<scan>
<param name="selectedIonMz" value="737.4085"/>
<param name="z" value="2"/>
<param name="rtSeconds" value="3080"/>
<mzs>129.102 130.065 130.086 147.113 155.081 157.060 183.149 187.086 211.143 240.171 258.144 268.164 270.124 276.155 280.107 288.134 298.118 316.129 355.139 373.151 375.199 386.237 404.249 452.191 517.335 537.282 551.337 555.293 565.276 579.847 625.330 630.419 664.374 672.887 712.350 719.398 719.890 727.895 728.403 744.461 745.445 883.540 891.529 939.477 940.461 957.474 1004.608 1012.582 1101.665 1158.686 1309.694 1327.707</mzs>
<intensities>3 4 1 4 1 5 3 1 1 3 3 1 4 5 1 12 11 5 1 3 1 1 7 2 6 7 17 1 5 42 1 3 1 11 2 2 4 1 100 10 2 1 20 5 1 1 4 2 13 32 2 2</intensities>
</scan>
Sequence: EWGPIFNILKEK, probability 0.99
Mods: none
Chemical formula: C71H108N16O18
Bonds covered: 11 of 11
Residues the ladder does not order: none
Matched peaks:
728.403 parent-H2O++
579.847 y10++
1158.686 y10
891.529 y7
551.337 y9++
1101.665 y9
288.134 a2
672.887 y11++
298.118 b2-H2O
744.461 y6
404.249 y3
517.335 y4
276.155 y2
316.129 b2
565.276 b5-H2O
939.477 b8-H2O
1004.608 y8
147.113 y1
258.144 y2-H2O
373.151 b3
183.149 PI-CO internal
129.102 y1-H2O
630.419 y5
1309.694 b11-H2O
1327.707 b11
712.350 b6-H2O
452.191 b4-H2O
130.086 y1-NH3
355.139 b3-H2O
268.164 GPI internal
664.374 y11-NH3++
155.081 GP internal
940.461 b8-NH3
211.143 PI internal
386.237 y3-H2O
957.474 b8
375.199 IFN internal

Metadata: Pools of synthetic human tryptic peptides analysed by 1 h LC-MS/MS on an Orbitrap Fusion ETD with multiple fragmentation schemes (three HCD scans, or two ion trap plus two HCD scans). Sample conditions: run type: standard. The technique used to fragment the peptides was HCD. The sample consists of synthetic peptides.